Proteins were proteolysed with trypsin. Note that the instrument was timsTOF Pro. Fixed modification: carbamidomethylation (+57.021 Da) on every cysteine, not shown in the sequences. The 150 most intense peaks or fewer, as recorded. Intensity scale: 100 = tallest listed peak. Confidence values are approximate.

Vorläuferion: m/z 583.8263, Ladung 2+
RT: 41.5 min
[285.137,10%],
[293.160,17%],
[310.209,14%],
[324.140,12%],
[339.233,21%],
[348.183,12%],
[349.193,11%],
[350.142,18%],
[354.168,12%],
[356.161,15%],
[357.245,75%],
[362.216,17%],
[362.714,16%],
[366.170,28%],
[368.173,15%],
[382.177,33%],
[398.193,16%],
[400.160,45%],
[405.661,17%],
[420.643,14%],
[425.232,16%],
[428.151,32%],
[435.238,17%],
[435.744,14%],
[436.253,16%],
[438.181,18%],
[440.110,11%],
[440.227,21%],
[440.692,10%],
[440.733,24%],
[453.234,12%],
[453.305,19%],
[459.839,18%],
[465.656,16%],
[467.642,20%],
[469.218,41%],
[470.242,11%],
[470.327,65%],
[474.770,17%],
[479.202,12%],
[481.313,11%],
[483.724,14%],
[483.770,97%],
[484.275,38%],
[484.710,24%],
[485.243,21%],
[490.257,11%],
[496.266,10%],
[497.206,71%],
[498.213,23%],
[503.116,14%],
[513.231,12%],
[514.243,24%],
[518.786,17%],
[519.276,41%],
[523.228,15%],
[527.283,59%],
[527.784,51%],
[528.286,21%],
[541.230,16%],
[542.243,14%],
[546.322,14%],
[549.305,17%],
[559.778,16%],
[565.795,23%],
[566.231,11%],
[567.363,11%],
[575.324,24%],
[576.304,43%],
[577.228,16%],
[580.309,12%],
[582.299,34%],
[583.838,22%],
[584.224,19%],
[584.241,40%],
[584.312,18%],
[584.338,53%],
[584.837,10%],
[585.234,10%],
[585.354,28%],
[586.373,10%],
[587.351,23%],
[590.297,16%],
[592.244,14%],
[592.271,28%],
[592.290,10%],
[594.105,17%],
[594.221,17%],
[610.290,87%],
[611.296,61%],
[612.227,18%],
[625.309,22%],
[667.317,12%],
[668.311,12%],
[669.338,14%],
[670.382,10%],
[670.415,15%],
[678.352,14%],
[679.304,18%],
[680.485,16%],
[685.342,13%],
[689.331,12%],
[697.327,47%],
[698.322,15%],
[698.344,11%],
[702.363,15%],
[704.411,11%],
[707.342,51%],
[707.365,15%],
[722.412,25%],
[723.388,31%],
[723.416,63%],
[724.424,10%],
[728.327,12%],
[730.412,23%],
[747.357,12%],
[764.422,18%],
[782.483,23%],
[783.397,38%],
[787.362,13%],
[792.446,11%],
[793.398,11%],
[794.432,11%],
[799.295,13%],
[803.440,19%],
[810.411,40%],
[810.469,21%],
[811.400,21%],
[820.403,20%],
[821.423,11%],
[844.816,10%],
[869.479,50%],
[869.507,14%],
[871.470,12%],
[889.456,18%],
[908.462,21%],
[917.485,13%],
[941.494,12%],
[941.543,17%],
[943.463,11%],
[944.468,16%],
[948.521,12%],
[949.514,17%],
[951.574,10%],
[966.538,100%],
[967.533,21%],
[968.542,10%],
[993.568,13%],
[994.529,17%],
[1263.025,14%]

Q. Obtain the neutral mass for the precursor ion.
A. 1165.638 Da, calculated as (m/z − 1.00728) × 2.

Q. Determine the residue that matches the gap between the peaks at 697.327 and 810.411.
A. Gap 113.084: leucine or isoleucine (L/I), residue mass 113.084.

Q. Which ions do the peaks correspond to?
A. 357.245 [y3]; 470.327 [y4]; 722.412 [y6]; 869.479 [y7]; 435.238 [y7++]; 966.538 [y8]; 483.770 [y8++]; 527.283 [y9++]; 697.327 [b6]; 810.411 [b7]; 339.233 [y3-H2O]; 453.305 [y4-NH3]; 704.411 [y6-H2O]; 948.521 [y8-H2O]; 949.514 [y8-NH3]; 474.770 [y8-H2O++]; 679.304 [b6-H2O]; 889.456 [b8-H2O]; 400.160 [FHD internal]; 469.218 [SPFH internal]; 497.206 [PFHD internal]; 610.290 [PFHDI internal]; 707.342 [PFHDIP internal]; 435.744 [y7++ M+1]; 484.275 [y8++ M+1]; 498.213 [PFHD internal M+1]; 527.784 [y9++ M+1]; 528.286 [y9++ M+2]; 611.296 [PFHDI internal M+1]; 967.533 [y8 M+1]; 968.542 [y8 M+2]

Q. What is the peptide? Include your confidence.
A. ISPFHDIPLK
Estimated probability: 99%